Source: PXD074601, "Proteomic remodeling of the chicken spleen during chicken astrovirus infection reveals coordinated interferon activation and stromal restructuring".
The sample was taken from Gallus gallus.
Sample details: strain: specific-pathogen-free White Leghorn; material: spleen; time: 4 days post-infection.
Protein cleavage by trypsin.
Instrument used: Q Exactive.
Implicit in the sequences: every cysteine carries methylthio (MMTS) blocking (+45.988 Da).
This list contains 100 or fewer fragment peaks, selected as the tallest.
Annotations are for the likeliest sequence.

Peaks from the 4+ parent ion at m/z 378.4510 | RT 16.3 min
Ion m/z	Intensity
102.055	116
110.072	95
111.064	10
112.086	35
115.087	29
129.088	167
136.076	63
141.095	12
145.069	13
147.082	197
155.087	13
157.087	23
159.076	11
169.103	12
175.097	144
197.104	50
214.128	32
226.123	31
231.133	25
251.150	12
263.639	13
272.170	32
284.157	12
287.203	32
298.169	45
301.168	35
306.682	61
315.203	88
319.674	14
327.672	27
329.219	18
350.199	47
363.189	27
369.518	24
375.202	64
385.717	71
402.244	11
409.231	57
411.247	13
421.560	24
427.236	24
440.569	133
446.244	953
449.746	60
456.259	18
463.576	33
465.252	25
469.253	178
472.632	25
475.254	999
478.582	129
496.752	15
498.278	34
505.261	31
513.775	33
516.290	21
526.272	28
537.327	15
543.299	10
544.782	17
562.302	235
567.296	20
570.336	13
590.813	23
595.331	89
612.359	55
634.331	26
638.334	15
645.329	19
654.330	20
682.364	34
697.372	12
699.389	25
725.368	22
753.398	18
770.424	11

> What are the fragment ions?
y2 (272.170), y5 (612.359), y5^2+ (306.682), y6 (699.389), y6^2+ (350.199), y7 (770.424), y7^2+ (385.717), y8^2+ (449.746), y9^2+ (513.775), y10^2+ (562.302), y10^3+ (375.202), y11^3+ (427.236), y12^3+ (446.244), y13^3+ (475.254), y3-NH3 (411.247), y4-NH3 (498.278), y5-NH3 (595.331), y5-NH3^2+ (298.169), y6-NH3 (682.364), y7-NH3 (753.398), y9-NH3^2+ (505.261), int. AS (159.076), int. GR (214.128), imm. R-NH3 (112.086)

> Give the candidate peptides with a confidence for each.
1. SSGRPQQASPSRPR - 0.99

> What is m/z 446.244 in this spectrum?
The peak at m/z 446.244 is y12^3+: the last 12 residues (GRPQQASPSRPR), charge 3+.

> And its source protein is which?
LEM domain-containing protein 2 (LEMD2, A0A8V1AFN1), residues 59 to 72.

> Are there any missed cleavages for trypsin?
No missed sites.